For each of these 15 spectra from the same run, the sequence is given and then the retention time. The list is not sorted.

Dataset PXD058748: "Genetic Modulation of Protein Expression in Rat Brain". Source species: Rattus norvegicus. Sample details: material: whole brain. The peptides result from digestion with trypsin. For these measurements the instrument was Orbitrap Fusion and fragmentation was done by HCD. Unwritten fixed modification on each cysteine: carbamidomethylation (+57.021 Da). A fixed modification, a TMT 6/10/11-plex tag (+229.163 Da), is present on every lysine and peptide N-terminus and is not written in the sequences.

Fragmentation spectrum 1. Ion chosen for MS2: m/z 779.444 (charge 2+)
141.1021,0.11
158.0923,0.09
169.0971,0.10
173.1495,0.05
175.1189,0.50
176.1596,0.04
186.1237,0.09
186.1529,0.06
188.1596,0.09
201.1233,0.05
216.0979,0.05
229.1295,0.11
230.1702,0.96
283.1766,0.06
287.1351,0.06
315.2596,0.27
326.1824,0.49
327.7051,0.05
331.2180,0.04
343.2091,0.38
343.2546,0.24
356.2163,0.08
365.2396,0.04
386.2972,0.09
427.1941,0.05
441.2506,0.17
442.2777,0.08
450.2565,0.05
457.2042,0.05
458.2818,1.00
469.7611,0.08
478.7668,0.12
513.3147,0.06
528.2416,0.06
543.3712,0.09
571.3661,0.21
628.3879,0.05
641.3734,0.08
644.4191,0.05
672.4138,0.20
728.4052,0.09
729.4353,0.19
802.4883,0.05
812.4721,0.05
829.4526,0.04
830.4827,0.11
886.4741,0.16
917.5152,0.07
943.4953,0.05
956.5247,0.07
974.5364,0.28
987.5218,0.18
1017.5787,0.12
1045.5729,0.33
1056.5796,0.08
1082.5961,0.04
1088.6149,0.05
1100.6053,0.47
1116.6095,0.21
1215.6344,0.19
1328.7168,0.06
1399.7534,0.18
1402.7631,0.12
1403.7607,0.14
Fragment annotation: 175.1189 y1 | 343.2091 y3 | 442.2777 y4 | 513.3147 y5 | 641.3734 y7 | 728.4052 y8 | 829.4526 y9 | 886.4741 y10 | 987.5218 y11 | 1100.6053 y12 | 1215.6344 y13 | 343.2546 b1 | 458.2818 b2 | 571.3661 b3 | 672.4138 b4 | 729.4353 b5 | 830.4827 b6 | 917.5152 b7 | 974.5364 b8 | 1045.5729 b9 | 1116.6095 b10 | 158.0923 y1-NH3 | 229.1295 y2-NH3 | 326.1824 y3-NH3 | 1082.5961 y12-H2O | 812.4721 b6-H2O | 956.5247 b8-H2O | 315.2596 a1 | 543.3712 a3 | 644.4191 a4 | 802.4883 a6 | 1017.5787 a9 | 1088.6149 a10 | 141.1021 int PA-CO | 169.0971 int PA | 216.0979 int SGA | 287.1351 int SGAA | 230.1702 tag ion
Proposed peptide: LDLTGTSGAAVPAR
Confidence: firm
Elution time: 31.7 minutes

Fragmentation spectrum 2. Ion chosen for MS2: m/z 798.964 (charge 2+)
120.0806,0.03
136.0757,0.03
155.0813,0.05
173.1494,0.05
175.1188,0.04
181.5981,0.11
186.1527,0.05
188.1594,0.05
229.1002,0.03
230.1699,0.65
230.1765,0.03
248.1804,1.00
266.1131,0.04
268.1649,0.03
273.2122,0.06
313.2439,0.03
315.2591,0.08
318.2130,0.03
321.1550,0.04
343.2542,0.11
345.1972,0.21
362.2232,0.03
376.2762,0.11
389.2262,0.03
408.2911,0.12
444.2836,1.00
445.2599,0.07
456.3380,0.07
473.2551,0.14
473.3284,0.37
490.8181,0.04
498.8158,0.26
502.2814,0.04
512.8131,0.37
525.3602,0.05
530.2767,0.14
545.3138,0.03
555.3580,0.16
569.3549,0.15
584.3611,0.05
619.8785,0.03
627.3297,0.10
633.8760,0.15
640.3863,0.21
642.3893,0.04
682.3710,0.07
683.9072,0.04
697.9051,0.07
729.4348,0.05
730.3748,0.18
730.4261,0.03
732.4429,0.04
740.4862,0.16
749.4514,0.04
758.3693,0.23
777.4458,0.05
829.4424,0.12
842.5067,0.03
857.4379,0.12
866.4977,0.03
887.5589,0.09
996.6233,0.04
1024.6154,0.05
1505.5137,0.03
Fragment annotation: 376.2762 y1 | 473.3284 y2 | 740.4862 y5 | 345.1972 b1 | 473.2551 b2 | 530.2767 b3 | 627.3297 b4 | 758.3693 b5 | 857.4379 b6 | 445.2599 a2 | 502.2814 a3 | 730.3748 a5 | 829.4424 a6 | 268.1649 int PGL | 230.1699 tag ion
Proposed peptide: DQGPMVPGLPK
Confidence: firm
Elution time: 35.6 minutes

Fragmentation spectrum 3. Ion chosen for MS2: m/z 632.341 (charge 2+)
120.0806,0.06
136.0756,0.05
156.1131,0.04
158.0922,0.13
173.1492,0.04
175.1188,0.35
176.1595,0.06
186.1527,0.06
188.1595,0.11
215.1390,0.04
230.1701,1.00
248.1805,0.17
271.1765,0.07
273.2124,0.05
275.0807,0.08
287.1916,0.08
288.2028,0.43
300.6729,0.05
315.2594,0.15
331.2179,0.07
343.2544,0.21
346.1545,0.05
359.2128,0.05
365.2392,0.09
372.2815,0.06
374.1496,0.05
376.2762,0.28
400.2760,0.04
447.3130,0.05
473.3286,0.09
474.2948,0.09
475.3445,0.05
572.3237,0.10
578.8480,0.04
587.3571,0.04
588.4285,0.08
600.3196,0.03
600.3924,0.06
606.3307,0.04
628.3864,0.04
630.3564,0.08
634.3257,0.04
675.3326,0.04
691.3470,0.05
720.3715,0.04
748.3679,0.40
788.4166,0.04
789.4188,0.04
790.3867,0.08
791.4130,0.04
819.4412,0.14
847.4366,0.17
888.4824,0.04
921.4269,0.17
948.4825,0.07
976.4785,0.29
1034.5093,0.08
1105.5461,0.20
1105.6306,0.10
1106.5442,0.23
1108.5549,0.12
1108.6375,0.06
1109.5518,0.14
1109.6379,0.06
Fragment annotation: 175.1188 y1 | 288.2028 y2 | 630.3564 y6 | 790.3867 y7 | 921.4269 y8 | 343.2544 b1 | 474.2948 b2 | 634.3257 b3 | 691.3470 b4 | 748.3679 b5 | 847.4366 b6 | 976.4785 b7 | 158.0922 y1-NH3 | 271.1765 y2-NH3 | 315.2594 a1 | 606.3307 a3 | 720.3715 a5 | 819.4412 a6 | 948.4825 a7 | 275.0807 int CGG | 374.1496 int CGGV | 230.1701 tag ion
Proposed peptide: LMCGGVEIR
Confidence: firm
Elution time: 31.4 minutes

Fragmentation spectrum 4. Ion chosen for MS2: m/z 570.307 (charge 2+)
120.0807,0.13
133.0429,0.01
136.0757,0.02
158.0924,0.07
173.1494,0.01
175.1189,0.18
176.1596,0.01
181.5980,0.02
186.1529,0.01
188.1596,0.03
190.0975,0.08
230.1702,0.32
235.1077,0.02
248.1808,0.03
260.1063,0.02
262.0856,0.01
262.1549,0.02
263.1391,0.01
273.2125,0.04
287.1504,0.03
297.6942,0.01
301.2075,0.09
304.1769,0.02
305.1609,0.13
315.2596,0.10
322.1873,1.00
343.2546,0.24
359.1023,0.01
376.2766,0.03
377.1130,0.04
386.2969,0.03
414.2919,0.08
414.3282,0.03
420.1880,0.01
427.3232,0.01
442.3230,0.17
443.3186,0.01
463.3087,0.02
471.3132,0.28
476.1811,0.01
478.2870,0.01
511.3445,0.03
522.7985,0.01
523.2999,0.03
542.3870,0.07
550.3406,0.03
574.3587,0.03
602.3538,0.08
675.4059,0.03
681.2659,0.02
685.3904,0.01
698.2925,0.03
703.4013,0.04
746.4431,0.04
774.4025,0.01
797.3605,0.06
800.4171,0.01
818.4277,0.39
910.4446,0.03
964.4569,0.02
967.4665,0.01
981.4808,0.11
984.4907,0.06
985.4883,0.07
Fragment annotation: 175.1189 y1 | 322.1873 y2 | 698.2925 y5 | 797.3605 y6 | 343.2546 b1 | 442.3230 b2 | 602.3538 b3 | 703.4013 b4 | 818.4277 b5 | 158.0924 y1-NH3 | 304.1769 y2-H2O | 305.1609 y2-NH3 | 420.1880 y3-NH3 | 681.2659 y5-NH3 | 685.3904 b4-H2O | 800.4171 b5-H2O | 315.2596 a1 | 414.3282 a2 | 574.3587 a3 | 675.4059 a4 | 260.1063 int VC | 262.0856 int CT | 359.1023 int CTD-H2O | 377.1130 int CTD | 476.1811 int VCTD | 120.0807 imm. F | 133.0429 imm. C(cam) | 230.1702 tag ion
Proposed peptide: LVCTDFR
Confidence: firm
Elution time: 30.0 minutes

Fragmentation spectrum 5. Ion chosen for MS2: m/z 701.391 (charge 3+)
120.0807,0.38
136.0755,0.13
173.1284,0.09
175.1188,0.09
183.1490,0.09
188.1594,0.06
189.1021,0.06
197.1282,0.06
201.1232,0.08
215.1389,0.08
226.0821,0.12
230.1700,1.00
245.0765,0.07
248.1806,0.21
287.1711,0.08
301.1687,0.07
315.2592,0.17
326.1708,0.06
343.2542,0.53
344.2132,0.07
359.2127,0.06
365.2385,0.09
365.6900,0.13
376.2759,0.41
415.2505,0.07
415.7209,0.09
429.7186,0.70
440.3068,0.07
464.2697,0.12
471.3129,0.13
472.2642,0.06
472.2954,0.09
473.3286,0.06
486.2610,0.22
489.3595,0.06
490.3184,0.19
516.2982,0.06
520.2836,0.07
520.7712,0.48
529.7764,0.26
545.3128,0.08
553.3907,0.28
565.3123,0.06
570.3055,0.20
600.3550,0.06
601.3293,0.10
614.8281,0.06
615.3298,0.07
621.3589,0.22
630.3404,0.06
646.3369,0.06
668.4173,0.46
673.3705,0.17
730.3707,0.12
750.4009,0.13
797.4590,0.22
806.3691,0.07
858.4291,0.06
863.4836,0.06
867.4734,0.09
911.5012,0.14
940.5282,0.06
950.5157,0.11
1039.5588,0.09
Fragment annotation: 376.2759 y1 | 490.3184 y2 | 621.3589 y3 | 750.4009 y4 | 863.4836 y5 | 950.5157 y6 | 343.2542 b1 | 440.3068 b2 | 553.3907 b3 | 668.4173 b4 | 797.4590 b5 | 911.5012 b6 | 1039.5588 b7 | 315.2592 a1 | 326.1708 int PID | 230.1700 tag ion
Proposed peptide: LPIDENQLSLEMNK
Confidence: firm
Elution time: 48.9 minutes

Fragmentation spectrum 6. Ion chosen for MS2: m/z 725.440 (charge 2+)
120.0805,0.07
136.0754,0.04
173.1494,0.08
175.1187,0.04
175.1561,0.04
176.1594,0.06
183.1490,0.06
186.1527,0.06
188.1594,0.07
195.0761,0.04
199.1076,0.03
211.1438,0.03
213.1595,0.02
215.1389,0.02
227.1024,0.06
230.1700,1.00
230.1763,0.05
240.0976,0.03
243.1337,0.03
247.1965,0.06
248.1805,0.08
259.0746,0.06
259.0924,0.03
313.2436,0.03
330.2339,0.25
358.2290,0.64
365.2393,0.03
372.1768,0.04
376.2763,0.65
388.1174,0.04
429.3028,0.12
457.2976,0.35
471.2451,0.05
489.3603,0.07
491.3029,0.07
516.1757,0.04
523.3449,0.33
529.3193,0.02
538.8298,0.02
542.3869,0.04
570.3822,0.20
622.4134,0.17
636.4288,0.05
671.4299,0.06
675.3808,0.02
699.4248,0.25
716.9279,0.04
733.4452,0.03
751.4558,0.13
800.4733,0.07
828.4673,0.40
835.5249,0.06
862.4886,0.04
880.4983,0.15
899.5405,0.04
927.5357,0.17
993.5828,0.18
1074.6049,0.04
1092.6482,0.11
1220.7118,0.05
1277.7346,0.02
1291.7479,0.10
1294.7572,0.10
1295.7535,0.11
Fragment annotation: 376.2763 y1 | 523.3449 y2 | 622.4134 y3 | 751.4558 y4 | 880.4983 y5 | 993.5828 y6 | 1092.6482 y7 | 358.2290 b1 | 457.2976 b2 | 570.3822 b3 | 699.4248 b4 | 828.4673 b5 | 927.5357 b6 | 1074.6049 b7 | 733.4452 y4-H2O | 862.4886 y5-H2O | 330.2339 a1 | 429.3028 a2 | 542.3869 a3 | 671.4299 a4 | 800.4733 a5 | 899.5405 a6 | 716.9279 precursor-NH3++ | 213.1595 int VL | 215.1389 int LE-CO | 243.1337 int LE | 259.0924 int EE | 372.1768 int LEE | 471.2451 int VLEE | 120.0805 imm. F | 230.1700 tag ion
Proposed peptide: QVLEEVFK
Confidence: firm
Elution time: 44.8 minutes

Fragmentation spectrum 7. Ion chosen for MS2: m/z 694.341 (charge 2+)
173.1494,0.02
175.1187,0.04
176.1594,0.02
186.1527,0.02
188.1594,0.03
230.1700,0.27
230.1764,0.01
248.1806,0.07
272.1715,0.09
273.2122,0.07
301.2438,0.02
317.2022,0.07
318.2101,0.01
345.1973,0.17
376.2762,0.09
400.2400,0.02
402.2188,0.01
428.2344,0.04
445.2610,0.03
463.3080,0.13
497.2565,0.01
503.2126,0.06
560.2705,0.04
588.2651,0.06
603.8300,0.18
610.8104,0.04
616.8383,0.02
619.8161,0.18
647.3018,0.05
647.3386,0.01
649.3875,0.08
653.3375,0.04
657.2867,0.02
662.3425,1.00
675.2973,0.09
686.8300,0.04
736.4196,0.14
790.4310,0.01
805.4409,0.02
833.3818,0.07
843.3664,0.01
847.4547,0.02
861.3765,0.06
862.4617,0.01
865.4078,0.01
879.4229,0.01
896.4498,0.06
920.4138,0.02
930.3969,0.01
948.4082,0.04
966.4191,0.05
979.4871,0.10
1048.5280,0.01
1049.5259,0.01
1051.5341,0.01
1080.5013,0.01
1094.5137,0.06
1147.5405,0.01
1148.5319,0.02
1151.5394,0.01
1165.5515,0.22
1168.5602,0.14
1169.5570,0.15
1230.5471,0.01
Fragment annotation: 376.2762 y1 | 463.3080 y2 | 649.3875 y3 | 736.4196 y4 | 896.4498 y5 | 345.1973 b1 | 879.4229 y5-NH3 | 979.4871 y6-CH4SO | 428.2344 b2-CH4SO | 588.2651 b3-CH4SO | 675.2973 b4-CH4SO | 861.3765 b5-CH4SO | 948.4082 b6-CH4SO | 317.2022 a1 | 662.3425 precursor-CH4SO++ | 230.1700 tag ion
Proposed peptide: DM(ox)CSWSK
Confidence: firm
Elution time: 20.9 minutes

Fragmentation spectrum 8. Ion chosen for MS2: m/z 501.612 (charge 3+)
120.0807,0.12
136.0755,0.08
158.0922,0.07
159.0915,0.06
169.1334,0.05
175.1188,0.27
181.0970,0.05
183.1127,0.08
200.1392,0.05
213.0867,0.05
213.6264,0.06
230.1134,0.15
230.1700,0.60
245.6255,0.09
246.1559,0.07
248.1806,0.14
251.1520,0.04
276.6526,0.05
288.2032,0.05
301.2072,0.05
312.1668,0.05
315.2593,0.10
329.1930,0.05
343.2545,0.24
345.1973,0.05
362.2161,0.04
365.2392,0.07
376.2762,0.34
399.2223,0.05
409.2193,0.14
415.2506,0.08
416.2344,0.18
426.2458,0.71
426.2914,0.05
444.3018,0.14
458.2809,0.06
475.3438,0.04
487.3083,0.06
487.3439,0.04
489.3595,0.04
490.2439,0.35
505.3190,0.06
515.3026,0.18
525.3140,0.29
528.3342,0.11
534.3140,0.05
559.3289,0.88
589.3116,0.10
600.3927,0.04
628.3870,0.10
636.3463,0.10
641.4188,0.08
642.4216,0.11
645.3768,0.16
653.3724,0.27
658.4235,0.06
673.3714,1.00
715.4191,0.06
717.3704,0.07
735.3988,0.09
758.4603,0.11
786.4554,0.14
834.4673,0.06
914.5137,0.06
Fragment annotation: 175.1188 y1 | 246.1559 y2 | 490.2439 y4 | 245.6255 y4++ | 589.3116 y5 | 717.3704 y6 | 343.2545 b1 | 444.3018 b2 | 559.3289 b3 | 673.3714 b4 | 786.4554 b5 | 914.5137 b6 | 158.0922 y1-NH3 | 329.1930 y3-CH4SO | 426.2458 y4-CH4SO | 213.6264 y4-CH4SO++ | 525.3140 y5-CH4SO | 653.3724 y6-CH4SO | 426.2914 b2-H2O | 315.2593 a1 | 645.3768 a4 | 758.4603 a5 | 230.1700 tag ion
Proposed peptide: LTDNIQVPM(ox)AR
Confidence: firm
Elution time: 32.6 minutes

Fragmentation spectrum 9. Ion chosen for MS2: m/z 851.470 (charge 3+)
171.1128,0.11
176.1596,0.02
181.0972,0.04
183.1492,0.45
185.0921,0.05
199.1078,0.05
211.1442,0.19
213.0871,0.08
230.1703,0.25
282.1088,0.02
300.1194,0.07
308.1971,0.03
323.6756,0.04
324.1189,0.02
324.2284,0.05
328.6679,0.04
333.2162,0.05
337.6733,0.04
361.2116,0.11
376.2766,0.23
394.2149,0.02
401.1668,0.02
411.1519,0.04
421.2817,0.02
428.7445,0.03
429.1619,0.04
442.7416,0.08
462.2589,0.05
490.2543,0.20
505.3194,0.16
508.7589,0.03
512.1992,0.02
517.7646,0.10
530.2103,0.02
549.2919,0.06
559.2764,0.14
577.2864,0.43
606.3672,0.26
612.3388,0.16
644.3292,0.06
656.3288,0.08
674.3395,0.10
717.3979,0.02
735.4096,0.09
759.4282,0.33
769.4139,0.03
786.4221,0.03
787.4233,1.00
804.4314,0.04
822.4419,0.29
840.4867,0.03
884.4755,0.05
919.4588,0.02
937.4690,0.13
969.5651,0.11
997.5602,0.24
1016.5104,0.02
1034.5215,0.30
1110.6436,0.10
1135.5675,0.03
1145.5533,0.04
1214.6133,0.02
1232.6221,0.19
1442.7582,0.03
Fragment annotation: 376.2766 y1 | 505.3194 y2 | 606.3672 y3 | 735.4096 y4 | 822.4419 y5 | 937.4690 y6 | 1034.5215 y7 | 517.7646 y7++ | 1135.5675 y8 | 1232.6221 y9 | 1442.7582 y11 | 361.2116 b1 | 490.2543 b2 | 577.2864 b3 | 674.3395 b4 | 787.4233 b5 | 884.4755 b6 | 997.5602 b7 | 1110.6436 b8 | 717.3979 y4-H2O | 804.4314 y5-H2O | 919.4588 y6-H2O | 1016.5104 y7-H2O | 508.7589 y7-H2O++ | 1214.6133 y9-H2O | 559.2764 b3-H2O | 656.3288 b4-H2O | 769.4139 b5-H2O | 333.2162 a1 | 462.2589 a2 | 549.2919 a3 | 759.4282 a5 | 969.5651 a7 | 171.1128 int PT-CO | 181.0972 int PT-H2O | 183.1492 int PI-CO | 185.0921 int SP | 199.1078 int PT | 211.1442 int PI | 213.0871 int PD | 282.1088 int PDS-H2O | 300.1194 int PDS | 308.1971 int PIP | 324.2284 int IPI | 401.1668 int TPDS | 421.2817 int PIPI | 429.1619 int PDSE | 530.2103 int PDSET | 230.1703 tag ion
Proposed peptide: MESPIPILPLPTPDSETEK
Confidence: firm
Elution time: 57.0 minutes

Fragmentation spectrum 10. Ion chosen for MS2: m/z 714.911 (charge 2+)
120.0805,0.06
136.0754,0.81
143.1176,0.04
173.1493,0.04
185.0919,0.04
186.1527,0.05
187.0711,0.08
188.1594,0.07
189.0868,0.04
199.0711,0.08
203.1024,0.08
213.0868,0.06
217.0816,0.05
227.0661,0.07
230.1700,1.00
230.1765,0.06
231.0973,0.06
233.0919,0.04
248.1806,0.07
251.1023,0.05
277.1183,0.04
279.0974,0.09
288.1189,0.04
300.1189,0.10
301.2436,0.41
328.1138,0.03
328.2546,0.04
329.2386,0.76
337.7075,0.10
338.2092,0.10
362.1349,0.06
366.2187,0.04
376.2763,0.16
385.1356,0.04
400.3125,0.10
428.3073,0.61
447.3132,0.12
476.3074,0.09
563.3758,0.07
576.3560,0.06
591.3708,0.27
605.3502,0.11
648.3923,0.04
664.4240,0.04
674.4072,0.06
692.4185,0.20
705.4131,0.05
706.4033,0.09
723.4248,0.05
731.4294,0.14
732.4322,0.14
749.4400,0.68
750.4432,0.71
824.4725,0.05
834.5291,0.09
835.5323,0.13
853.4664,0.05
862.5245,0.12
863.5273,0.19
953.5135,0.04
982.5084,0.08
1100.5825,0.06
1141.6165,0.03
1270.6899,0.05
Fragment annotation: 376.2763 y1 | 447.3132 y2 | 576.3560 y3 | 723.4248 y4 | 824.4725 y5 | 953.5135 y6 | 1100.5825 y7 | 329.2386 b1 | 476.3074 b2 | 605.3502 b3 | 706.4033 b4 | 853.4664 b5 | 982.5084 b6 | 705.4131 y4-H2O | 301.2436 a1 | 120.0805 imm. F | 230.1700 tag ion
Proposed peptide: VFETFEAK
Confidence: firm
Elution time: 40.8 minutes

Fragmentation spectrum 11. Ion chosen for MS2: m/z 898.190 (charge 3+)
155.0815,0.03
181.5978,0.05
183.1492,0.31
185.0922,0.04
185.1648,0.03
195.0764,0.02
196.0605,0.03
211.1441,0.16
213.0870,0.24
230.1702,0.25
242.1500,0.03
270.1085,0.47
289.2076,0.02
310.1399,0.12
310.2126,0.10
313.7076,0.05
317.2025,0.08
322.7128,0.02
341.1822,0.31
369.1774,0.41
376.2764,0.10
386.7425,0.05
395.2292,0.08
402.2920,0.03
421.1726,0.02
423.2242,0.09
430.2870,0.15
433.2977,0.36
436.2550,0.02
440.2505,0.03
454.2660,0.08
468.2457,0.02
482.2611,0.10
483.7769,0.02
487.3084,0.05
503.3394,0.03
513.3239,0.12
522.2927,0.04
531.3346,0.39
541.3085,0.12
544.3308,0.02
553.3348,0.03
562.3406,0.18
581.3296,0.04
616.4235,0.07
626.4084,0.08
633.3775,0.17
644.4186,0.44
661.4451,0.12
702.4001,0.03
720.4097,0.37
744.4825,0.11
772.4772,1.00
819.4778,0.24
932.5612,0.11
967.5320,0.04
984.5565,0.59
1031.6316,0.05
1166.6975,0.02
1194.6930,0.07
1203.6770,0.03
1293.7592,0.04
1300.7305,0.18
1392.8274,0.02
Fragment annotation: 376.2764 y1 | 433.2977 y2 | 562.3406 y3 | 633.3775 y4 | 720.4097 y5 | 819.4778 y6 | 932.5612 y7 | 1031.6316 y8 | 1203.6770 y10 | 1300.7305 y11 | 317.2025 b1 | 430.2870 b2 | 531.3346 b3 | 644.4186 b4 | 772.4772 b5 | 984.5565 b7 | 1194.6930 b9 | 1293.7592 b10 | 1392.8274 b11 | 544.3308 y3-H2O | 702.4001 y5-H2O | 513.3239 b3-H2O | 626.4084 b4-H2O | 967.5320 b7-NH3 | 289.2076 a1 | 402.2920 a2 | 503.3394 a3 | 616.4235 a4 | 744.4825 a5 | 1166.6975 a9 | 155.0815 int PG | 183.1492 int PI-CO | 185.0922 int PD-CO | 211.1441 int PI | 213.0870 int PD | 242.1500 int LQ | 270.1085 int PGD | 310.1399 int PDP | 310.2126 int PIV | 369.1774 int VPGD | 423.2242 int PDPI | 440.2505 int TLQP | 482.2611 int PGDVI | 522.2927 int PDPIV | 581.3296 int PGDVIV | 230.1702 tag ion
Proposed peptide: SLTLQPDPIVVPGDVIVSAEGK
Confidence: firm
Elution time: 57.6 minutes

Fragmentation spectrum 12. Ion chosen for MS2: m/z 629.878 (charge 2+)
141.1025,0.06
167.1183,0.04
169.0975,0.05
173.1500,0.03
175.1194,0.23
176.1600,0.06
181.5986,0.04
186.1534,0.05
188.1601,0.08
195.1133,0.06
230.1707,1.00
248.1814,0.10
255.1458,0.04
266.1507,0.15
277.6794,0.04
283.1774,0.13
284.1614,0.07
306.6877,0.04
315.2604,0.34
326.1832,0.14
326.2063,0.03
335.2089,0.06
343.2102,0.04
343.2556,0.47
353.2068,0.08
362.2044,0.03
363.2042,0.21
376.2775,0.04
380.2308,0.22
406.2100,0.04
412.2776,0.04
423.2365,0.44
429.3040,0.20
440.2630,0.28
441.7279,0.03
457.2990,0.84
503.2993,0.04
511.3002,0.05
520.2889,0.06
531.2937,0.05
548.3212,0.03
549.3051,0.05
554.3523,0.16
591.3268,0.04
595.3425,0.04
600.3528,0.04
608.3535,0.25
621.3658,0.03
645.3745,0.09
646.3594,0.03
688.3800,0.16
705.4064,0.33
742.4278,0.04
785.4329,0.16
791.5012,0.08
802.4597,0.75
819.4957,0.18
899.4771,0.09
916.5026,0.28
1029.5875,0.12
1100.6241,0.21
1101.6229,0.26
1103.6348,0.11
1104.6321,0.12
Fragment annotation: 175.1194 y1 | 343.2102 y3 | 440.2630 y4 | 511.3002 y5 | 608.3535 y6 | 705.4064 y7 | 353.2068 y7++ | 802.4597 y8 | 916.5026 y9 | 343.2556 b1 | 457.2990 b2 | 554.3523 b3 | 819.4957 b6 | 326.1832 y3-NH3 | 423.2365 y4-NH3 | 591.3268 y6-NH3 | 688.3800 y7-NH3 | 785.4329 y8-NH3 | 899.4771 y9-NH3 | 315.2604 a1 | 429.3040 a2 | 791.5012 a6 | 621.3658 precursor-NH3++ | 141.1025 int PA-CO | 167.1183 int PP-CO | 169.0975 int PA | 195.1133 int PP | 266.1507 int PPA | 363.2042 int PPPA | 406.2100 int NPPP | 531.2937 int PPAPPA | 230.1707 tag ion
Proposed peptide: LNPPPAPPAR
Confidence: firm
Elution time: 20.4 minutes

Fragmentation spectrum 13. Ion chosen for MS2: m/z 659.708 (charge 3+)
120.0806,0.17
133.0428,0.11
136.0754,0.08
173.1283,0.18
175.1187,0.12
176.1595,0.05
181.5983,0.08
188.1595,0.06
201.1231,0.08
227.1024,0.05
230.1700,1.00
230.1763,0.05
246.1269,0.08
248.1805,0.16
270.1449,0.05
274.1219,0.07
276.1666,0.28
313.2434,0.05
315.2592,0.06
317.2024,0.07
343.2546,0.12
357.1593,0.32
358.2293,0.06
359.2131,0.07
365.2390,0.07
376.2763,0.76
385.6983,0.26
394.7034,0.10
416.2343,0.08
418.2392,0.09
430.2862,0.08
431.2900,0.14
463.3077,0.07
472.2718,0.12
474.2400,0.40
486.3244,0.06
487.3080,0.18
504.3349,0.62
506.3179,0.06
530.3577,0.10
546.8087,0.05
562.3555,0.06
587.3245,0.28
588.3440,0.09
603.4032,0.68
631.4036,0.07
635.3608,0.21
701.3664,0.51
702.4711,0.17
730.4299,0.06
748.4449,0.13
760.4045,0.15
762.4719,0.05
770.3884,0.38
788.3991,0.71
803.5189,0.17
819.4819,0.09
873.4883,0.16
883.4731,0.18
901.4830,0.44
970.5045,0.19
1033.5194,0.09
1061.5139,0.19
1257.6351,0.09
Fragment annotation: 376.2763 y1 | 504.3349 y2 | 603.4032 y3 | 702.4711 y4 | 803.5189 y5 | 359.2131 b1 | 474.2400 b2 | 587.3245 b3 | 701.3664 b4 | 788.3991 b5 | 901.4830 b6 | 1061.5139 b7 | 486.3244 y2-H2O | 487.3080 y2-NH3 | 770.3884 b5-H2O | 883.4731 b6-H2O | 1257.6351 b9-H2O | 760.4045 a5 | 873.4883 a6 | 1033.5194 a7 | 173.1283 int SL-CO | 201.1231 int SL | 246.1269 int LC-CO | 274.1219 int LC | 133.0428 imm. C(cam) | 230.1700 tag ion
Proposed peptide: EDINSLCLTVVQK
Confidence: firm
Elution time: 43.8 minutes

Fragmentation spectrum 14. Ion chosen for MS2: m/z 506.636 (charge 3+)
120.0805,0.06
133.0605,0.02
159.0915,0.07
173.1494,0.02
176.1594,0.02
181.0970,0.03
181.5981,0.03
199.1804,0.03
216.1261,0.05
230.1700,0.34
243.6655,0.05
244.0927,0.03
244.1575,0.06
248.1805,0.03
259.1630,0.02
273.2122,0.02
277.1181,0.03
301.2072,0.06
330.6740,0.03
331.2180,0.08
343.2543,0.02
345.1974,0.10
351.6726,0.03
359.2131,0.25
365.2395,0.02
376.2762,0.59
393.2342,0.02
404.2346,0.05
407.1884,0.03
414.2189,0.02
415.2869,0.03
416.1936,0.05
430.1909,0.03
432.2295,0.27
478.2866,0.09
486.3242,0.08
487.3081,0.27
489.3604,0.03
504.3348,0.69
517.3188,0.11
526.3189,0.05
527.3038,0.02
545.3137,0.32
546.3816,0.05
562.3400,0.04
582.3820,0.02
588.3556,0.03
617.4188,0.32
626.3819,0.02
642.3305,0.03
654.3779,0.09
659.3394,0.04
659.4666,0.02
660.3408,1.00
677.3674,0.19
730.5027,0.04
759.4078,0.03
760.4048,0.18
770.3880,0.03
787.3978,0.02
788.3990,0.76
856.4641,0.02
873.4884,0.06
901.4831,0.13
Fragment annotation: 376.2762 y1 | 504.3348 y2 | 617.4188 y3 | 730.5027 y4 | 345.1974 b1 | 432.2295 b2 | 545.3137 b3 | 660.3408 b4 | 788.3990 b5 | 901.4831 b6 | 486.3242 y2-H2O | 487.3081 y2-NH3 | 244.1575 y2-NH3++ | 414.2189 b2-H2O | 527.3038 b3-H2O | 642.3305 b4-H2O | 770.3880 b5-H2O | 404.2346 a2 | 517.3188 a3 | 760.4048 a5 | 873.4884 a6 | 244.0927 int DQ | 230.1700 tag ion
Proposed peptide: DSLDQLLQK
Confidence: firm
Elution time: 44.6 minutes

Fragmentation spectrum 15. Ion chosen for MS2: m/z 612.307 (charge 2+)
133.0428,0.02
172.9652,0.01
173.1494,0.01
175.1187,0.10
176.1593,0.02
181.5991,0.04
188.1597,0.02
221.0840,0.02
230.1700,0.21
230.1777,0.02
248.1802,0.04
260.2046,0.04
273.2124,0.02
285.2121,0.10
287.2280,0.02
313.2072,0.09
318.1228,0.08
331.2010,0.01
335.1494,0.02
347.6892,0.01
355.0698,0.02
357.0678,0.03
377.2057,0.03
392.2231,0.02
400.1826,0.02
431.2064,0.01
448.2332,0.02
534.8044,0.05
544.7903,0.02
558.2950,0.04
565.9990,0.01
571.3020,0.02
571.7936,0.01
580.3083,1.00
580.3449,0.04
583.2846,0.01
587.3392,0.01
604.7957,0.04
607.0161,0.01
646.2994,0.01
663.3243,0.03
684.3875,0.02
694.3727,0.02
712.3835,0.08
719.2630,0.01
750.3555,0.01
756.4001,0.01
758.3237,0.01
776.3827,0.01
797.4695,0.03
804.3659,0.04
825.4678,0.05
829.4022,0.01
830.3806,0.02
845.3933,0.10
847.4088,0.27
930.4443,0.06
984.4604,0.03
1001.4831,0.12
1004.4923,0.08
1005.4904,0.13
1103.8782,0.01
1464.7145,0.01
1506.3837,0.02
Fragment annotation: 175.1187 y1 | 335.1494 y2 | 448.2332 y3 | 663.3243 y5 | 750.3555 y6 | 847.4088 y7 | 377.2057 b1 | 776.3827 b5 | 318.1228 y2-NH3 | 431.2064 y3-NH3 | 646.2994 y5-NH3 | 829.4022 y7-H2O | 830.3806 y7-NH3 | 712.3835 b5-CH4SO | 825.4678 b6-CH4SO | 580.3083 precursor-CH4SO++ | 133.0428 imm. C(cam) | 230.1700 tag ion
Proposed peptide: M(ox)PSNTLCR
Confidence: firm
Elution time: 12.7 minutes